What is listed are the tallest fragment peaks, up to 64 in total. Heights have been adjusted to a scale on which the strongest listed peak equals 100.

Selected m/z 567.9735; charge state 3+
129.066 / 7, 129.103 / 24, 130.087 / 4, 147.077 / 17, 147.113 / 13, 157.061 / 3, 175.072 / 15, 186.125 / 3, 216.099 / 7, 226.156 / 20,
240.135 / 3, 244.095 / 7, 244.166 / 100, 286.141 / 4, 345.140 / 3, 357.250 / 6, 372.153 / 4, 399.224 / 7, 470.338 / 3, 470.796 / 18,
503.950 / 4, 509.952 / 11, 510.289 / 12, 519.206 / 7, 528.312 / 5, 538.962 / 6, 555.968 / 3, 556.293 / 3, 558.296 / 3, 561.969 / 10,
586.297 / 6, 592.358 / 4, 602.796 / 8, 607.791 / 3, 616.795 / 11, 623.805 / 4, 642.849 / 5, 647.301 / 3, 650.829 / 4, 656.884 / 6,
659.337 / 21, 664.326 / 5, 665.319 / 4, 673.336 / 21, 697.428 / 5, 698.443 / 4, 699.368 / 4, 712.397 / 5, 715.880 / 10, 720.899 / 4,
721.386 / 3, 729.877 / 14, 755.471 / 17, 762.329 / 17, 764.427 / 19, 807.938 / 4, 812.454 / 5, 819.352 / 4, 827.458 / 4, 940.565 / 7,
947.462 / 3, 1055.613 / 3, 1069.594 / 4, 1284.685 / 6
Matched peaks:
147.113: y(1) +K
244.166: y(2) +P
357.250: y(3) +I
470.338: y(4) +I
698.443: y(6) +EV
755.471: y(7) +G
470.796: y(9)^2 +GK
1055.613: y(10) +N[Deamidated]
528.312: y(10)^2
592.358: y(11)^2 +K
656.884: y(12)^2 +E
764.427: y(14)^2 +SQ
509.952: y(14)^3
807.938: y(15)^2 +S
538.962: y(15)^3
175.072: b(2) +SS
519.206: b(5) +SQE
647.301: b(6) +K
762.329: b(7) +N[Deamidated]
819.352: b(8) +G
616.795: b(12)^2
673.336: b(13)^2 +I
729.877: b(14)^2 +I
129.103: y(1)-18
130.087: y(1)-17
226.156: y(2)-18
712.397: y(13)-17^2
157.061: b(2)-18
244.095: b(3)-18
372.153: b(4)-18
607.791: b(12)-18^2
664.326: b(13)-18^2
147.077: a(2)
561.969: precursor-18^3
186.125: GK internal
216.099: SQ internal
286.141: GEV internal
345.140: SQE internal
399.224: GEVI internal
510.289: y(14)^3 M+1
Sequence: SSSQEKN[Deamidated]GKGEVIIPK
ID confidence: confident
PTMs: deamidation on N7; Calculated monoisotopic mass: 1700.8945 Da; Taxon: Homo sapiens; Observed mass: 1700.899 Da; Residues whose order the peaks leave open: S3-Q4, E11-V12

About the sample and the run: organism=Homo sapiens. The proteins were cleaved with trypsin. Method used for fragmentation: HCD.